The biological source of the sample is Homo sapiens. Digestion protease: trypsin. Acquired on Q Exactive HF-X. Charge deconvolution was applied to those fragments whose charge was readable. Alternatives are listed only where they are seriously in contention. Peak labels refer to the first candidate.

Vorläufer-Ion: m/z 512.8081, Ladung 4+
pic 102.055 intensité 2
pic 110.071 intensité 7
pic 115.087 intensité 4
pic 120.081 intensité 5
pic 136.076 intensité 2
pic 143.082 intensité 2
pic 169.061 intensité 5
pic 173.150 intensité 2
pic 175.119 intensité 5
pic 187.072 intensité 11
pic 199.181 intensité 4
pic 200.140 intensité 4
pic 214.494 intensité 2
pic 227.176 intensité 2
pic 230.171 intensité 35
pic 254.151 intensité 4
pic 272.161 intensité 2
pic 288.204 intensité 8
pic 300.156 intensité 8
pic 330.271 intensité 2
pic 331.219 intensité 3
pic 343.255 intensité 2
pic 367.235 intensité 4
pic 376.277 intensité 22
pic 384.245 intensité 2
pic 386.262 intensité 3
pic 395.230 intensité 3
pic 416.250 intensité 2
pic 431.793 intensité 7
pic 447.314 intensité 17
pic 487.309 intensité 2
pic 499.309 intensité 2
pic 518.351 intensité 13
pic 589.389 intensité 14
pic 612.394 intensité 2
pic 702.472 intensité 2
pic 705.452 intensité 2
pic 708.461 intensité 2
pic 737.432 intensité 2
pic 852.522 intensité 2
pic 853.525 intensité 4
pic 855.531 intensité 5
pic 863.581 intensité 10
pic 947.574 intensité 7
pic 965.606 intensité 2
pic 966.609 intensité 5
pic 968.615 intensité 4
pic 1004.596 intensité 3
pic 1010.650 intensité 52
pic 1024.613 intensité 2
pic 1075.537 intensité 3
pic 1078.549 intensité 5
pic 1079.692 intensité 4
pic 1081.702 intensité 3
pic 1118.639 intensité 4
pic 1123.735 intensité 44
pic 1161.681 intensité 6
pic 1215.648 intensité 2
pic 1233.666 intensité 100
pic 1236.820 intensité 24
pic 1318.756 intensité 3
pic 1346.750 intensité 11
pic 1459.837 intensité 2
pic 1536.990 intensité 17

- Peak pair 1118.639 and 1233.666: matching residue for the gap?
  A difference of 115.027 is observed; it matches aspartate (D), residue mass 115.027.

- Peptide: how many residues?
  The peptide has 13 residues.

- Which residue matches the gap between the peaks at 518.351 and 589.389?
  Between the peaks lies a gap of 71.038, matching alanine (A), for which the residue mass is 71.037.

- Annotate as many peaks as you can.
    376.277 y1 +K[+229.1629]
  447.314 y2 +A
  518.351 y3 +A
  589.389 y4 +A
  702.472 y5 +I
  416.250 b1 +[+229.1629]-W
  947.574 b4 +SSK[+229.1629]
  1004.596 b5 +G
  1118.639 b6 +N
  1233.666 b7 +D
  1346.750 b8 +I
  1459.837 b9 +I
  1215.648 b7-H2O
  1318.756 a8
  1024.613 precursor^2
  230.171 whole tag

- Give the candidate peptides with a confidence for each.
  [+229.1629]-WSSK[+229.1629]GNDIIAAAK[+229.1629] (prob. 0.99)

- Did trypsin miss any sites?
  Yes, 1: after K4.

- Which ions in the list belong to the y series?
  y1, y2, y3, y4 and y5.

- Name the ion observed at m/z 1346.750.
  m/z 1346.750 is labelled b8, which refers to the first 8 residues (WSSKGNDI), charge 1+.

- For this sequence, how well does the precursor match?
  theoretical_mz=512.8081; error=-0.1 ppm.